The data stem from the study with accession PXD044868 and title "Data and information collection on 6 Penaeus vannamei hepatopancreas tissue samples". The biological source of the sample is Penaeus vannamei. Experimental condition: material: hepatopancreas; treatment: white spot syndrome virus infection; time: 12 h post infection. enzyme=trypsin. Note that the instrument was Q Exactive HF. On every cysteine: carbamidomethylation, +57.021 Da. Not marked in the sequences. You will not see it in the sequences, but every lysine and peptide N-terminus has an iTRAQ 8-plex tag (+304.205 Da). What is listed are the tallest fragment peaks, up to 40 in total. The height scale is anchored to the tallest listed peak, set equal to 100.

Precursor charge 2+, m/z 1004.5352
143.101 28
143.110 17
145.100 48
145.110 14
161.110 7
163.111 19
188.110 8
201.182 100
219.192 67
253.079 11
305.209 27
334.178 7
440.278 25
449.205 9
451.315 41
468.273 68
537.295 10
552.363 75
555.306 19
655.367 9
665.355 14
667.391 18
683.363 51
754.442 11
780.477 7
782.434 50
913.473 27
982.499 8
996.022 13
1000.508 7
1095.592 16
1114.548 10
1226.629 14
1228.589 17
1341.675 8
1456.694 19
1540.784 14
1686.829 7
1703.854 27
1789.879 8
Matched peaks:
305.209 → tag ion
440.278 → a1
451.315 → y1
468.273 → b1
537.295 → b2-H2O
552.363 → y2
555.306 → b2
655.367 → a3
665.355 → b3-H2O
667.391 → y3
683.363 → b3
754.442 → a4
780.477 → y4
782.434 → b4
913.473 → b5
982.499 → b6-H2O
996.022 → p-NH3 2+
1000.508 → b6
1095.592 → y7
1114.548 → b7
1226.629 → y8
1228.589 → b8
1341.675 → b9
1456.694 → b10
1540.784 → y11
Best match: YSQVMSNNLDTK
Probability correct: 99%
Formula: C72[13C]14H142N22[15N]2O28S
Matched intensity: 61%
Backbone bonds with an ion: 11 of 11
Stretches of unproven order: none